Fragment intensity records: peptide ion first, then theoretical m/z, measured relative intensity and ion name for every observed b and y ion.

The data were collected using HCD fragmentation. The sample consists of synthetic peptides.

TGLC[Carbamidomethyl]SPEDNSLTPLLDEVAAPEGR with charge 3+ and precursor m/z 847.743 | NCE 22
(175.119 152) [y1]
(432.191 206) [b4]
(458.236 999) [y4]
(519.223 150) [b5]
(529.273 670) [y5]
(600.310 813) [y6]
(633.838 512) [y12^2+]
(684.362 267) [y13^2+]
(699.378 386) [y7]
(828.421 195) [y8]
(943.448 407) [y9]
(1056.532 164) [y10]
(1174.505 220) [b11]
(1266.669 291) [y12]
(1275.552 500) [b12]
(1485.689 176) [b14]

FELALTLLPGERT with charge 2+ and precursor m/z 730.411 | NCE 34
(276.167 86) [y2]
(277.118 922) [b2]
(390.202 426) [b3]
(405.209 9) [y3]
(461.239 174) [b4]
(462.231 55) [y4]
(559.283 999) [y5]
(574.324 29) [b5]
(672.367 496) [y6]
(675.371 40) [b6]
(785.452 407) [y7]
(788.455 14) [b7]
(886.499 706) [y8]
(999.583 456) [y9]
(1070.620 321) [y10]
(1183.704 143) [y11]
(1312.747 10) [y12]

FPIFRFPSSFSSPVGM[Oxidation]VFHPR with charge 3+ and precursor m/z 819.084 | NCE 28
(175.119 88) [y1]
(245.128 181) [b2]
(272.172 603) [y2]
(358.213 97) [b3]
(409.231 212) [y3]
(430.216 99) [y7^2+]
(496.771 150) [b8^2+]
(528.276 999) [y9^2+]
(540.287 169) [b9^2+]
(556.299 191) [y4]
(571.792 293) [y10^2+]
(613.821 69) [b10^2+]
(615.308 94) [y11^2+]
(655.367 180) [y5]
(657.338 160) [b11^2+]
(661.382 110) [b5]
(700.854 86) [b12^2+]
(749.380 92) [b13^2+]
(798.914 89) [b14^2+]
(802.403 94) [y6]
(808.450 81) [b6]
(827.425 67) [b15^2+]
(859.424 591) [y7]
(958.493 223) [y8]
(992.535 210) [b8]
(1049.520 128) [y18^2+]
(1055.546 660) [y9]
(1079.567 276) [b9]
(1092.540 100) [b19^2+]
(1106.062 215) [y19^2+]
(1142.578 119) [y10]
(1154.588 130) [y20^2+]
(1226.636 142) [b10]
(1229.609 120) [y11]
(1313.668 119) [b11]
(1400.700 371) [b12]

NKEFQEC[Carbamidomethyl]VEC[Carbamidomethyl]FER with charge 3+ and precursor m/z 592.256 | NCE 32
(175.119 213) [y1]
(226.119 77) [y3^2+]
(243.145 93) [b2]
(304.162 119) [y2]
(306.134 21) [y4^2+]
(324.161 56) [b5^2+]
(372.188 102) [b3]
(388.682 85) [b6^2+]
(451.230 194) [y3]
(519.256 98) [b4]
(611.261 605) [y4]
(647.315 121) [b5]
(740.303 999) [y5]
(776.357 100) [b6]
(839.372 465) [y6]
(936.388 105) [b7]
(999.402 236) [y7]
(1128.445 113) [y8]

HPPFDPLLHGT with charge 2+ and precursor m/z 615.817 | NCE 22
(120.066 5) [y1]
(177.087 4) [y2]
(235.119 172) [b2]
(314.146 119) [y3]
(427.230 31) [y4]
(459.248 23) [b8^2+]
(498.761 6) [y9^2+]
(527.777 204) [b9^2+]
(547.287 999) [y10^2+]
(556.288 116) [b10^2+]
(594.267 205) [b5]
(637.367 193) [y6]
(752.394 8) [y7]
(804.404 22) [b7]
(899.462 26) [y8]
(917.488 137) [b8]
(996.515 158) [y9]
(1093.568 55) [y10]

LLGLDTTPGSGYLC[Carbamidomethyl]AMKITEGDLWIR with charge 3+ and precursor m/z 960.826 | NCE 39
(175.119 880) [y1]
(227.175 887) [b2]
(284.197 844) [b3]
(288.203 183) [y2]
(474.282 111) [y3]
(587.366 999) [y4]
(759.415 422) [y6]
(888.457 193) [y7]
(989.505 596) [y8]
(1084.037 407) [y19^2+]
(1102.589 547) [y9]
(1230.684 353) [y10]
(1361.725 308) [y11]
(1432.762 296) [y12]
(1592.792 459) [y13]
(1705.876 151) [y14]

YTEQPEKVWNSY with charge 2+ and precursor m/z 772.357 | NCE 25
(182.081 84) [y1]
(265.118 213) [b2]
(269.113 256) [y2]
(383.156 97) [y3]
(394.161 105) [b3]
(511.751 50) [y8^2+]
(522.219 267) [b4]
(569.235 69) [y4]
(575.780 8) [y9^2+]
(581.282 29) [b9^2+]
(619.272 10) [b5]
(638.304 72) [b10^2+]
(668.304 24) [y5]
(681.820 120) [b11^2+]
(690.825 11) [y11^2+]
(748.315 32) [b6]
(796.399 59) [y6]
(876.410 34) [b7]
(925.441 38) [y7]
(975.478 235) [b8]
(1022.494 999) [y8]
(1150.553 65) [y9]
(1161.557 175) [b9]
(1275.600 124) [b10]
(1279.595 86) [y10]
(1362.632 21) [b11]
(1380.643 27) [y11]

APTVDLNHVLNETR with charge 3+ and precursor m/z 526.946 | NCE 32
(169.097 288) [b2]
(175.119 242) [y1]
(270.145 112) [b3]
(276.167 258) [y2]
(405.209 35) [y3]
(424.717 103) [b8^2+]
(434.735 128) [y7^2+]
(484.240 27) [b5]
(491.757 118) [y8^2+]
(519.252 190) [y4]
(548.299 194) [y9^2+]
(587.814 30) [b11^2+]
(605.812 590) [y10^2+]
(632.336 999) [y5]
(652.336 54) [b12^2+]
(655.347 497) [y11^2+]
(705.870 871) [y12^2+]
(711.367 130) [b7]
(731.405 226) [y6]
(754.397 208) [y13^2+]
(868.464 91) [y7]
(982.506 74) [y8]
(1210.617 38) [y10]

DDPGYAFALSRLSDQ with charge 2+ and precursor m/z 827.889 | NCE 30
(147.076 354) [y1]
(231.061 80) [b2]
(262.103 267) [y2]
(328.114 44) [b3]
(349.135 93) [y3]
(385.135 534) [b4]
(462.219 63) [y4]
(518.775 7) [y9^2+]
(548.199 334) [b5]
(618.321 195) [y5]
(619.236 387) [b6]
(705.353 616) [y6]
(712.862 690) [y13^2+]
(766.304 160) [b7]
(818.437 557) [y7]
(837.341 116) [b8]
(889.474 829) [y8]
(950.425 36) [b9]
(1036.542 999) [y9]
(1107.579 996) [y10]
(1193.559 55) [b11]
(1270.643 175) [y11]
(1306.643 53) [b12]
(1327.664 180) [y12]
(1393.675 54) [b13]
(1424.717 42) [y13]
(1508.702 38) [b14]

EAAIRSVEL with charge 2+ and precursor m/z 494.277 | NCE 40
(132.102 999) [y1]
(201.087 152) [b2]
(261.145 12) [y2]
(272.124 50) [b3]
(541.309 84) [b5]
(603.346 259) [y5]
(628.341 123) [b6]
(716.430 163) [y6]
(727.410 301) [b7]
(787.467 394) [y7]
(856.452 90) [b8]
(858.504 97) [y8]

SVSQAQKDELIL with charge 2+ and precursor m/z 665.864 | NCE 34
(132.102 268) [y1]
(187.108 656) [b2]
(245.186 535) [y2]
(274.140 108) [b3]
(402.198 75) [b4]
(422.712 66) [b8^2+]
(473.235 307) [b5]
(487.233 94) [b9^2+]
(543.775 20) [b10^2+]
(601.294 131) [b6]
(729.389 54) [b7]
(730.435 52) [y6]
(844.416 195) [b8]
(858.493 19) [y7]
(929.530 46) [y8]
(973.458 999) [b9]
(1086.543 700) [b10]
(1144.621 43) [y10]
(1199.627 28) [b11]

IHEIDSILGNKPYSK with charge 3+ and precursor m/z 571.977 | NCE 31
(147.113 181) [y1]
(199.108 30) [y3^2+]
(234.145 157) [y2]
(251.150 803) [b2]
(311.682 14) [y5^2+]
(368.703 46) [y6^2+]
(380.193 289) [b3]
(397.208 234) [y3]
(397.214 234) [y7^2+]
(404.714 30) [b7^2+]
(453.756 430) [y8^2+]
(493.277 93) [b4]
(494.261 615) [y4]
(510.298 36) [y9^2+]
(553.814 122) [y10^2+]
(608.304 135) [b5]
(611.327 142) [y11^2+]
(622.356 108) [y5]
(659.362 22) [b12^2+]
(667.869 201) [y12^2+]
(695.336 617) [b6]
(732.391 775) [y13^2+]
(736.399 151) [y6]
(740.893 22) [b13^2+]
(784.409 21) [b14^2+]
(793.420 999) [y7]
(800.920 152) [y14^2+]
(808.420 377) [b7]
(906.504 532) [y8]
(921.504 42) [b8]
(1019.588 29) [y9]
(1092.568 21) [b10]
(1106.620 34) [y10]
(1221.647 46) [y11]